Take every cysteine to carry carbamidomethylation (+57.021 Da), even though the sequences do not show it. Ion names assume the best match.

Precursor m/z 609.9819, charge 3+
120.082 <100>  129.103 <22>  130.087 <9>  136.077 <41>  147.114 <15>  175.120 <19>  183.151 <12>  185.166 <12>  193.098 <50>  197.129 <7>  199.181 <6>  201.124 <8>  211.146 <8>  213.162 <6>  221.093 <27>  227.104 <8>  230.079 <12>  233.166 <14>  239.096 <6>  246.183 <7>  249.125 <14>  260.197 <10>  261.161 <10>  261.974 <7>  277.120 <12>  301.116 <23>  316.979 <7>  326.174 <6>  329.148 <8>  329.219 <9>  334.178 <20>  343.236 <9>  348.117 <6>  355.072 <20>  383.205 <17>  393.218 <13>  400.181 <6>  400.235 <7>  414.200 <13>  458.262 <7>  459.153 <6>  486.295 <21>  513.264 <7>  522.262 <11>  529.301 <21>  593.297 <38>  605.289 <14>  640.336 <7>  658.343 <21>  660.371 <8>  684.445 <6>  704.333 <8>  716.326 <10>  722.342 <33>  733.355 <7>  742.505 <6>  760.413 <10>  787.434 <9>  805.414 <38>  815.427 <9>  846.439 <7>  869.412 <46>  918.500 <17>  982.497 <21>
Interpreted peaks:
147.114: y1 +K
246.183: y2 +V
393.218: y3 +M[Oxidation]
522.262: y4 +E
593.297: y5 +A
722.342: y6 +E
869.412: y7 +F
982.497: y8 +I
221.093: b2 +GY
334.178: b3 +L
733.355: b7
846.439: b8 +I
129.103: y1-H2O
130.087: y1-NH3
329.219: y3-CH4SO
458.262: y4-CH4SO
529.301: y5-CH4SO
658.343: y6-CH4SO
704.333: y6-H2O
805.414: y7-CH4SO
918.500: y8-CH4SO
716.326: b7-NH3
193.098: a2
185.166: LV-CO internal
213.162: LV internal
230.079: ND internal
233.166: IF-CO internal
249.125: FE-CO internal
261.161: IF internal
277.120: FE internal
301.116: NDA internal
329.148: VND internal
414.200: NDAI internal
120.082: immonium F
136.077: immonium Y
Candidate: GYLVNDAIIFEAEM[Oxidation]VK (99%)
Explained intensity: 73% | Bond coverage: 11 of 15 | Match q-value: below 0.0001

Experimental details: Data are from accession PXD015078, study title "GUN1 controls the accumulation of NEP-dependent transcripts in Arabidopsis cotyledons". The specimen is from Arabidopsis thaliana. Sample details: strain: Col-0; genotype: wild type; material: seedlings (cotyledons); treatment: lincomycin; time: 6 days after sowing; extract: soluble protein fraction. The enzyme used for digestion was trypsin. Recorded on Q Exactive.